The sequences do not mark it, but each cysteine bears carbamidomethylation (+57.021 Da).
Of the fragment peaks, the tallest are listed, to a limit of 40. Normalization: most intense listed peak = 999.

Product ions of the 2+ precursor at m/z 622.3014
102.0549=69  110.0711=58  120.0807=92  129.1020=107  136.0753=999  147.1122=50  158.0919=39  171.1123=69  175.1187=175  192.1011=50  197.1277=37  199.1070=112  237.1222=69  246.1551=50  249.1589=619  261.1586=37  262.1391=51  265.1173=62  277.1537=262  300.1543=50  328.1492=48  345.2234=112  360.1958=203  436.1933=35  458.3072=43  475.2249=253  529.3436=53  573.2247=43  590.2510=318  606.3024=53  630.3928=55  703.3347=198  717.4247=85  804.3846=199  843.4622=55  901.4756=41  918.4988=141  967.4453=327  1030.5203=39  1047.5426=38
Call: YLYTLN[Deamidated]DNAR (0.99)
Modifications: deamidation on N6
Chemical formula: C55H82N14O19
Precursor mass error: +0.1 ppm
Backbone bonds with an ion: 8 of 9
Taxon: Homo sapiens
Peaks accounted for:
102.0549=69[n/a]  110.0711=58[n/a]  120.0807=92[n/a]  129.1020=107[n/a]  136.0753=999[immonium Y]  147.1122=50[n/a]  158.0919=39[y1-NH3]  171.1123=69[n/a]  175.1187=175[y1]  192.1011=50[n/a]  197.1277=37[n/a]  199.1070=112[n/a]  237.1222=69[YT-CO internal]  246.1551=50[y2]  249.1589=619[a2]  261.1586=37[n/a]  262.1391=51[n/a]  265.1173=62[YT internal]  277.1537=262[b2]  300.1543=50[n/a]  328.1492=48[n/a]  345.2234=112[n/a]  360.1958=203[y3]  436.1933=35[n/a]  458.3072=43[n/a]  475.2249=253[y4]  529.3436=53[n/a]  573.2247=43[y5-NH3]  590.2510=318[y5]  606.3024=53[n/a]  630.3928=55[n/a]  703.3347=198[y6]  717.4247=85[n/a]  804.3846=199[y7]  843.4622=55[n/a]  901.4756=41[n/a]  918.4988=141[n/a]  967.4453=327[y8]  1030.5203=39[n/a]  1047.5426=38[n/a]

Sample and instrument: Species: Homo sapiens. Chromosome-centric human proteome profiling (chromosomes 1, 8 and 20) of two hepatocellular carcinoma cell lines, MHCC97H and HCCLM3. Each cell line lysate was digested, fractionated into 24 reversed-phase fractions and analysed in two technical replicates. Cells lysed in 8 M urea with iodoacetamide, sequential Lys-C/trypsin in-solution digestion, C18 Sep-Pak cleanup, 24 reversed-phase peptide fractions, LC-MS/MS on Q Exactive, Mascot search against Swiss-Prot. Sample conditions: run type: fraction series; strain: MHCC97H; material: cells; health: hepatocellular carcinoma; method: Q Exactive, data-dependent LC-MS/MS. The method of fragmentation was HCD.